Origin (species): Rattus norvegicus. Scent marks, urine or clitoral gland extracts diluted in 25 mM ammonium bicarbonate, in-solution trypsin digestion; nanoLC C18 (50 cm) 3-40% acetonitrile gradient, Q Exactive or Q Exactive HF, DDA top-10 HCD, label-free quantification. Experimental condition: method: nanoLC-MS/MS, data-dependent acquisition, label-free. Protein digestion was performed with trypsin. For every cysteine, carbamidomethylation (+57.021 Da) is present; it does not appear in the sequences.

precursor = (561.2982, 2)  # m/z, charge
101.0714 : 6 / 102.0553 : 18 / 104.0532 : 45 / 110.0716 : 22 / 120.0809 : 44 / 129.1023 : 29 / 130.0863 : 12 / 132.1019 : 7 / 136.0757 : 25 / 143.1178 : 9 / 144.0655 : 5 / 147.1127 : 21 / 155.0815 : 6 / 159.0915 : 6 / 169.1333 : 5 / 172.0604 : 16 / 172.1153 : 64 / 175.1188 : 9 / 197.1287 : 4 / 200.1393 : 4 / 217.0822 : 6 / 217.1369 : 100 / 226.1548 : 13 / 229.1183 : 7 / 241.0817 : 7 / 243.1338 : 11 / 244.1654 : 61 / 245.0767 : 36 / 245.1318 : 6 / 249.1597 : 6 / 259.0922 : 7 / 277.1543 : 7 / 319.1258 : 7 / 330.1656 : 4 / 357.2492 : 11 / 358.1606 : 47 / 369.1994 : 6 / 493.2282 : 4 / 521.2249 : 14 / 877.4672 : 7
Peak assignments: y1 +K at 147.1127 | y2 +P at 244.1654 | y3 +L at 357.2492 | y7 at 877.4672 | b2 +MI at 245.1318 | y1-H2O at 129.1023 | y1-NH3 at 130.0863 | y2-H2O at 226.1548 | a2 at 217.1369 | int(IDE) at 358.1606 | int(DELY) at 521.2249 | immonium E at 102.0553 | immonium M at 104.0532 | immonium Y at 136.0757
First choice: MIDELYLPK - 98%
Chemical formula: C52H84N10O15S | Explained intensity: 56% | Precursor neutral mass: 1120.582 Da | Residues the ladder does not order: M1-I2, D3-Y6